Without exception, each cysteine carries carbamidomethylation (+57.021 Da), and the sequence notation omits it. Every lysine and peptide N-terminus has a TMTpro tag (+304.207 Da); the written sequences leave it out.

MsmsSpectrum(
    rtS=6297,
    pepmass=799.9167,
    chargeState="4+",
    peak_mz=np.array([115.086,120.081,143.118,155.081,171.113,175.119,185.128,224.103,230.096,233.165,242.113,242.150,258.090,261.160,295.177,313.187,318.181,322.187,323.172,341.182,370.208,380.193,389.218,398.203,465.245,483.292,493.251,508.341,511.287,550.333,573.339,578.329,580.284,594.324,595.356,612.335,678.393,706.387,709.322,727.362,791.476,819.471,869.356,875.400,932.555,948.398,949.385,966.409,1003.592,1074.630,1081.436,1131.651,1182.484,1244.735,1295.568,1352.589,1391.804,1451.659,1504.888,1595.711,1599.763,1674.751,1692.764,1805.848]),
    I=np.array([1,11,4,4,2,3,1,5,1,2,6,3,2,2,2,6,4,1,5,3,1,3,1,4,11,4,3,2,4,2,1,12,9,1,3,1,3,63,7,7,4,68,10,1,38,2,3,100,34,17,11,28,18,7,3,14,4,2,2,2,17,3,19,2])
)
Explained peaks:
175.119 → y1
322.187 → y2
493.251 → y4
580.284 → y5
709.322 → y6
869.356 → y7
966.409 → y8
1081.436 → y9
1182.484 → y10
1295.568 → y11
1352.589 → y12
1451.659 → y13
1595.711 → y15
1692.764 → y16
1805.848 → y17
465.245 → b1
578.329 → b2
706.387 → b3
819.471 → b4
932.555 → b5
1003.592 → b6
1074.630 → b7
1131.651 → b8
1244.735 → b9
1391.804 → b10
1504.888 → b11
948.398 → y8-H2O
949.385 → y8-NH3
1674.751 → y16-H2O
550.333 → a2
678.393 → a3
791.476 → a4
143.118 → GL-CO internal
155.081 → PG internal
171.113 → GL internal
185.128 → LA internal
224.103 → PGS-H2O internal
230.096 → PC-CO internal
233.165 → LF-CO internal
242.113 → PGS internal
242.150 → LQ internal
258.090 → PC internal
261.160 → LF internal
313.187 → LAAG internal
318.181 → GLF internal
341.182 → PGSV internal
389.218 → AGLF internal
398.203 → PGSVG internal
511.287 → PGSVGI internal
120.081 → immonium F
ID: CLQILAAGLFLPGSVGITDPCESGNFR
Match probability: 99%
Mods: only the fixed ones
Formula: C135[13C]7H227N35[15N]2O42S2
Explained intensity: 92%
Protein's organism: Rattus norvegicus
Neutral mass: 3195.638 Da

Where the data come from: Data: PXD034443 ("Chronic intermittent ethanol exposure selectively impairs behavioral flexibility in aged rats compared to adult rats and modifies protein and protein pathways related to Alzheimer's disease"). The sample originates from Rattus norvegicus. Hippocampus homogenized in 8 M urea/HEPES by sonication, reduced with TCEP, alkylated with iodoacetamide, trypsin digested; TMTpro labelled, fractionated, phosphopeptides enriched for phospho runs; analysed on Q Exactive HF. Conditions of this sample: material: hippocampus; time: aged (70 weeks old at start); tmt mix: ethanol gavage and water gavage rats; fraction: 23. Peptides were generated by digestion with trypsin. These spectra were measured on Q Exactive HF.